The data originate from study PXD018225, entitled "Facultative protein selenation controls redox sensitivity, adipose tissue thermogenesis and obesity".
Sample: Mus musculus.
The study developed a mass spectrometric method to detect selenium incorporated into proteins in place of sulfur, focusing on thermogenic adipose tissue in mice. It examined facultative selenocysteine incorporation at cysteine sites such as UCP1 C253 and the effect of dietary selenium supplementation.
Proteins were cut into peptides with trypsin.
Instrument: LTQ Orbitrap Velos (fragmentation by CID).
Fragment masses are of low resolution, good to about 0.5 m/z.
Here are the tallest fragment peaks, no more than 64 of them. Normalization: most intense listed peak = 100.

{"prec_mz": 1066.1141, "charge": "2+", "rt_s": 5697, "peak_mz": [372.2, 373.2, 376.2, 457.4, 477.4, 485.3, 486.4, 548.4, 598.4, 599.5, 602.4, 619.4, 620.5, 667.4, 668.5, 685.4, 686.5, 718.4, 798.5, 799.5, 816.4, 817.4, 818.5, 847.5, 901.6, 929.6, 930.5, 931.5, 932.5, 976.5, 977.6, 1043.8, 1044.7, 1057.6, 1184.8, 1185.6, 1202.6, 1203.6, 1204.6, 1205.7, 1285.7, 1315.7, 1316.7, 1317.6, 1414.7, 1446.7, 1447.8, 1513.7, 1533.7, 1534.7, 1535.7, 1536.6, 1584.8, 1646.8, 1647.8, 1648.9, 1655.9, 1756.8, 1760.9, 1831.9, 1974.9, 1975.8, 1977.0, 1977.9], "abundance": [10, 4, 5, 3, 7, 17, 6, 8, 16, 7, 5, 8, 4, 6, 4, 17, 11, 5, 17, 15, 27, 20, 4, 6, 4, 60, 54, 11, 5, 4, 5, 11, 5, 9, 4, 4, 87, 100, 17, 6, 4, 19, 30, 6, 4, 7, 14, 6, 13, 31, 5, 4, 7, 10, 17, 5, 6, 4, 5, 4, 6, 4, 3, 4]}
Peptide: [+229.1629]-AAILSMLPEEEVAATK[+229.1629] (99%)
Modified residues: a TMT 6/10/11-plex tag on the N-terminus and a TMT 6/10/11-plex tag on K16
Molecular formula: C89[13C]8H165N19[15N]2O29S
Calculated monoisotopic mass: 2130.2012 Da
Error: +5.8 ppm
Share of listed intensity explained: 45%
Cleavages seen: 13 of 15
Protein's organism: Mus musculus
Observed mass: 2130.214 Da
Fragment assignments: b(2) 372.2 | b(2) iso1 373.2 | y(1) 376.2 | a(3) 457.4 | y(2) 477.4 | b(3) 485.3 | b(3) iso1 486.4 | y(3) 548.4 | b(4) 598.4 | b(4) iso1 599.5 | y(4) 619.4 | y(4) iso1 620.5 | b(5)-H2O 667.4 | b(5) 685.4 | y(5) 718.4 | b(6)-H2O 798.5 | b(6) 816.4 | y(6) 847.5 | a(7) 901.6 | b(7) 929.6 | y(7) 976.5 | y(9)-NH3 1185.6 | y(9) 1202.6 | y(10) 1315.7 | y(11) 1446.7 | y(12) 1533.7 | y(13) 1646.8